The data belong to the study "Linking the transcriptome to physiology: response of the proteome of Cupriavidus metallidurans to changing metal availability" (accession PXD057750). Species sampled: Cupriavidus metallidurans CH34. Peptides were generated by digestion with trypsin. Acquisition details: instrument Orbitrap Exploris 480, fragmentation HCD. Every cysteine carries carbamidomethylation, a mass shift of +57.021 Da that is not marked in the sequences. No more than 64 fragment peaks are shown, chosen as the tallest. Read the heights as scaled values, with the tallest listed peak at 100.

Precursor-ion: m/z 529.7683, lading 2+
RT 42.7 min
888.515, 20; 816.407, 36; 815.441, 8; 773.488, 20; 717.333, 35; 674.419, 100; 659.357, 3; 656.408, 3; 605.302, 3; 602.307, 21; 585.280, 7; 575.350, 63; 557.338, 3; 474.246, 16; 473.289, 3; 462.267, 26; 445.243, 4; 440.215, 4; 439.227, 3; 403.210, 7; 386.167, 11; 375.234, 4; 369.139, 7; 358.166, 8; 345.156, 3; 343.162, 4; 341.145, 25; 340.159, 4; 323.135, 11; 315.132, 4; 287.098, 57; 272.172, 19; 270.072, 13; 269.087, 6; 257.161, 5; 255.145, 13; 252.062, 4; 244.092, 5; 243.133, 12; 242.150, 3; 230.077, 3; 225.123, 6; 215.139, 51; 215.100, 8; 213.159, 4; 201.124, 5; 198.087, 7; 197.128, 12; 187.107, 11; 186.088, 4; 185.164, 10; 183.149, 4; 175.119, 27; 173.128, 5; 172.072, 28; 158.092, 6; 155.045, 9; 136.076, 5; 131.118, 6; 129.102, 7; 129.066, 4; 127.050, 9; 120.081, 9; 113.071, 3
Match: EIVDQAMPR
Estimated confidence: 0.99
Competing matches: none in contention
Mods: none
Monoisotopic mass: 1057.5226 Da
Precursor mass error: -0.5 ppm
Explained intensity: 32%
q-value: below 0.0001
From protein: Transcriptional regulator (Rmet_3937, Q1LGC1)
Species: Cupriavidus metallidurans
Neutral mass: 1057.522 Da
Order not fixed by the main ion series: E1-I2
Annotation: 158.092 [y1-NH3], 175.119 [y1], 215.139 [a2], 225.123 [b2-H2O], 243.133 [b2], 255.145 [y2-NH3], 272.172 [y2], 315.132 [int(DQA)], 343.162 [int(VDQ)], 403.210 [y3], 439.227 [b4-H2O], 474.246 [y4], 585.280 [b5], 602.307 [y5], 717.333 [y6], 816.407 [y7]
Likely also present: GNDVVISTVR, 2+, precursor 530.29. Ions: 172.072 [b2], 287.098 [b3], 375.234 [y3], 386.167 [b4], 462.267 [y4], 575.350 [y5], 674.419 [y6], 773.488 [y7], 888.515 [y8]